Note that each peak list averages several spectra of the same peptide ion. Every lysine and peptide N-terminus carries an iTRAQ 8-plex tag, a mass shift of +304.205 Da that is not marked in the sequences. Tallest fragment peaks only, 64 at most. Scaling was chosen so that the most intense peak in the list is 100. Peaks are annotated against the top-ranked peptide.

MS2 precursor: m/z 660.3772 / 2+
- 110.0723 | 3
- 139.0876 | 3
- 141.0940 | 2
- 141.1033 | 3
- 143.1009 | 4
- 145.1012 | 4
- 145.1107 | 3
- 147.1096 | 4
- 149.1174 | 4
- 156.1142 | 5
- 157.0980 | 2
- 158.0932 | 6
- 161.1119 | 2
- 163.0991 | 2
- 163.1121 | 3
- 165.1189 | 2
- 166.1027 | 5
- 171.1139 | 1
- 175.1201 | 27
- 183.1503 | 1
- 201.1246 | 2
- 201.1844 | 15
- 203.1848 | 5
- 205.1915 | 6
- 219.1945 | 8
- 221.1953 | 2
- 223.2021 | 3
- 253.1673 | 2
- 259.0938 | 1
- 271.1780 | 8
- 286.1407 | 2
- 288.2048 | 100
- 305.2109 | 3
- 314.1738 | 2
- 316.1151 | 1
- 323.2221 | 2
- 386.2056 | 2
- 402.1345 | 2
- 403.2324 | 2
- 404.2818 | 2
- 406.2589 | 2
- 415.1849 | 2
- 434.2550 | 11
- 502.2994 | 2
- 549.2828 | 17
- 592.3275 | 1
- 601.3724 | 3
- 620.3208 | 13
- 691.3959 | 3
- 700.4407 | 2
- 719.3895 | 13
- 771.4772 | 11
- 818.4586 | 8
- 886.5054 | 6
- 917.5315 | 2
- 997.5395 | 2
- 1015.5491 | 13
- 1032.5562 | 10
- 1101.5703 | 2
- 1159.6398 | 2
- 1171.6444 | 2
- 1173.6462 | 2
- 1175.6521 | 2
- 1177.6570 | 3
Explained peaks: 288.20 = y2; 175.12 = y1; 549.28 = b2; 719.39 = b4; 620.32 = b3; 434.26 = b1; 771.48 = y7; 1032.56 = b7; 271.18 = y2-NH3; 818.46 = b5; 886.51 = y8; 158.09 = y1-NH3; 305.21 = whole tag; 601.37 = y5; 691.40 = a4; 917.53 = b6; 403.23 = y3; 386.21 = y3-NH3; 286.14 = DAV internal; 700.44 = y6; 406.26 = a1; 314.17 = VVD internal; 502.30 = y4; 592.33 = a3; 171.11 = AV internal
First choice: EDAVVVDLR (99%)
Formula: C50[13C]7H98N15[15N]O19
Bonds covered: 8 of 8
Residues the ladder does not order: none

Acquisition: In terms of species, the sample is from Escherichia coli. Which fragmentation method? HCD.